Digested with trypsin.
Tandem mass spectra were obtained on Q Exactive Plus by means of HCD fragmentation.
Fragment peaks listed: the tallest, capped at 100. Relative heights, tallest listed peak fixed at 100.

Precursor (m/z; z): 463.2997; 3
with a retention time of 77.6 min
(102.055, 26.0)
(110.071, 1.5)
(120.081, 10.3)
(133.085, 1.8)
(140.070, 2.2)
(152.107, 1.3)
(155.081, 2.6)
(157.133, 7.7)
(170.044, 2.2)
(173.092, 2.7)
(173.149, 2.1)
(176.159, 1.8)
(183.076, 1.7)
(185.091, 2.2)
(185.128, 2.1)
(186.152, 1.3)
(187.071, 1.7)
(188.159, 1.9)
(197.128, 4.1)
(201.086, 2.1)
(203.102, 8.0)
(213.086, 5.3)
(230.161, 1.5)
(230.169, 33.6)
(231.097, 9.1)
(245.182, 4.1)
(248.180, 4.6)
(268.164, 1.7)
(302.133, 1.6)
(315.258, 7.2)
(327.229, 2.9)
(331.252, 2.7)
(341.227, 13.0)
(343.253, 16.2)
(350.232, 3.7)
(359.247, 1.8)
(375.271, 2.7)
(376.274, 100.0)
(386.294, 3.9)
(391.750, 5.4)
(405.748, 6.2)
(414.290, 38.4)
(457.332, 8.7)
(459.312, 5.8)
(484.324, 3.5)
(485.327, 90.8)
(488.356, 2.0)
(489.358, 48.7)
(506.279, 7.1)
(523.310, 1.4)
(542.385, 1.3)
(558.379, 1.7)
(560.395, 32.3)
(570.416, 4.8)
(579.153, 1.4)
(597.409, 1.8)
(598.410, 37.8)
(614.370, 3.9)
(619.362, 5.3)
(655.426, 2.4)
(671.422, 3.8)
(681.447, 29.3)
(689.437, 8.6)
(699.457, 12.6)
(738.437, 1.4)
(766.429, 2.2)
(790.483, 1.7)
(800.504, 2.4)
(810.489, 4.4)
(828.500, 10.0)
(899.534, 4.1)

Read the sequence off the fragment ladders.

The precursor, m/z 463.2997 with charge state 3+, has neutral mass 1386.877 Da.

The y ladder begins at 19.018 (water plus a proton) and is read from the C-terminus:
y1 376.274: +357.256 = K(+229.16)
y2 489.358: +113.084 = L/I
y3 560.395: +71.037 = A
y4 689.437: +129.042 = E
y5 790.483: +101.046 = T
Whole peptide (MH+) minus the last y ion: 597.40 = an unresolved gap

b series, N-terminal end first, starting from the mass of a proton (1.007):
b1 343.253: +342.246 = L/I with the terminal +229.16
b2 414.290: +71.037 = A
b3 485.327: +71.037 = A
b4 598.410: +113.083 = L/I
b5 699.457: +101.047 = T
b6 828.500: +129.043 = E
b7 899.534: +71.034 = A
Remaining mass between the last b ion and MH+ - H2O: 470.34 = possibly K(+229.16) + L/I

Match: (+229.16)-LAALTEALK(+229.16), calculated mass 1386.885 Da. The ladders do not distinguish L from I.

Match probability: 99%
Peak identities: E immonium = 102.055; int(AL-CO) = 157.133; int(EA-CO) = 173.092; int(EA-H2O) = 183.076; int(AL) = 185.128; int(EA) = 201.086; int(TE-CO) = 203.102; int(TE-H2O) = 213.086; intact tag = 230.169; int(TE) = 231.097; y2^2 = 245.182; int(TEA) = 302.133; a1 = 315.258; b1 = 343.253; y1-NH3 = 359.247; y1 = 376.274; a2 = 386.294; b2 = 414.290; a3 = 457.332; b3 = 485.327; y2 = 489.358; y3-H2O = 542.385; y3 = 560.395; a4 = 570.416; b4 = 598.410; y4-H2O = 671.422; b5-H2O = 681.447; y4 = 689.437; b5 = 699.457; y5 = 790.483; a6 = 800.504; b6-H2O = 810.489; b6 = 828.500; b7 = 899.534